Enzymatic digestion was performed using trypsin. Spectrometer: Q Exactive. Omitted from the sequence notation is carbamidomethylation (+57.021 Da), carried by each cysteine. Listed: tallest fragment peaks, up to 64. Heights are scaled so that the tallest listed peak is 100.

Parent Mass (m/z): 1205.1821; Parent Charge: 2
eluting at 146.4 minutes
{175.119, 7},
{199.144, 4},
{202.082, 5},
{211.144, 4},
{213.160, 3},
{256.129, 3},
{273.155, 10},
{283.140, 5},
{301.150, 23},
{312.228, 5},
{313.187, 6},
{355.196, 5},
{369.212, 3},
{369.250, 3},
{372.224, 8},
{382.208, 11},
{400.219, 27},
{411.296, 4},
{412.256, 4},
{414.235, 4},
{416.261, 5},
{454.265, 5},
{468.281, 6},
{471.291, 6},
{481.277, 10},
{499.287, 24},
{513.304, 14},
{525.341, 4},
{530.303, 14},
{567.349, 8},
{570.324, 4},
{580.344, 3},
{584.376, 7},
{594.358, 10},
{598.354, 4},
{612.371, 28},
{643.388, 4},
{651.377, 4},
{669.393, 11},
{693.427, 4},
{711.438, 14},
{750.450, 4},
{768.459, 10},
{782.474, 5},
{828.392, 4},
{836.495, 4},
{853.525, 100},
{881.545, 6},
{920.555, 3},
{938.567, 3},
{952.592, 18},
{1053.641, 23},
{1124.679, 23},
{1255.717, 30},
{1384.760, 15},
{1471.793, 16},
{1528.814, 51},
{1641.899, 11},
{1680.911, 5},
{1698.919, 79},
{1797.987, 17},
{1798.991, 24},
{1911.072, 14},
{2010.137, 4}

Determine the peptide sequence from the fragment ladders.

Given a precursor m/z of 1205.1821 and a charge of 2+, the neutral mass equals 2408.350 Da.

y series, C-terminal end first, starting from the mass of water plus a proton (19.018):
y1 175.119: +156.101 = R
y 416.261: +241.142 = a gap that may be L/I + Q (this step gives no order)
y 530.303: +114.042 = N
y 643.388: +113.085 = L/I
y 853.525: +210.137 = a gap that may be L/I + P (this step gives no order)
y 952.592: +99.067 = V
y 1053.641: +101.049 = T
y 1124.679: +71.038 = A
y 1255.717: +131.038 = M
y 1384.760: +129.043 = E
y 1471.793: +87.033 = S
y 1528.814: +57.021 = G
y 1641.899: +113.085 = L/I
y 1698.919: +57.020 = G
y 1797.987: +99.068 = V
y 1911.072: +113.085 = L/I
y 2010.137: +99.065 = V
Remainder from the last y ion to MH+: 399.22 = a gap (residues unknown)

Take a proton (1.007) as the start and read the b series from the N-terminus:
b 202.082: +201.075 = a gap that may be N + S (this step gives no order)
b 301.150: +99.068 = V
b 400.219: +99.069 = V
b 499.287: +99.068 = V
b 612.371: +113.084 = L/I
b 711.438: +99.067 = V
b 768.459: +57.021 = G
b 881.545: +113.086 = L/I
b 938.567: +57.022 = G

What the steps support is <201.075>VVVLVGLGSEMATV<210.137>LN<241.142>R; they leave the rest open. I and L are not distinguished.

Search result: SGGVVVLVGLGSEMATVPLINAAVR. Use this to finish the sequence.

201.075 Da is SGG, whose residues add up to 201.075.
210.137 Da is PL, whose residues add up to 210.137.
241.142 Da is AAV, whose residues add up to 241.143.
Its calculated mass is 2408.346 Da, and the precursor gives 2408.350.

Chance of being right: 0.99
Fragment annotation: 175.119 -> y1, 199.144 -> int VV, 202.082 -> b3, 211.144 -> int PL, 213.160 -> int VL, 273.155 -> a4, 283.140 -> b4-H2O, 301.150 -> b4, 312.228 -> int VVL, 313.187 -> int GGVV, 369.212 -> int ATVP, 369.250 -> int VLVG, 372.224 -> a5, 382.208 -> b5-H2O, 400.219 -> b5, 411.296 -> int VVVL, 412.256 -> int LINA, 416.261 -> y4, 471.291 -> a6, 481.277 -> b6-H2O, 499.287 -> b6, 530.303 -> y5, 580.344 -> int PLINAA, 584.376 -> a7, 594.358 -> b7-H2O, 612.371 -> b7, 643.388 -> y6, 693.427 -> b8-H2O, 711.438 -> b8, 750.450 -> b9-H2O, 768.459 -> b9, 836.495 -> y8-NH3, 853.525 -> y8, 881.545 -> b10, 920.555 -> b11-H2O, 938.567 -> b11, 952.592 -> y9, 1053.641 -> y10, 1124.679 -> y11, 1255.717 -> y12, 1384.760 -> y13, 1471.793 -> y14, 1528.814 -> y15, 1641.899 -> y16, 1680.911 -> y17-H2O, 1698.919 -> y17, 1797.987 -> y18, 1798.991 -> y18 iso1, 1911.072 -> y19, 2010.137 -> y20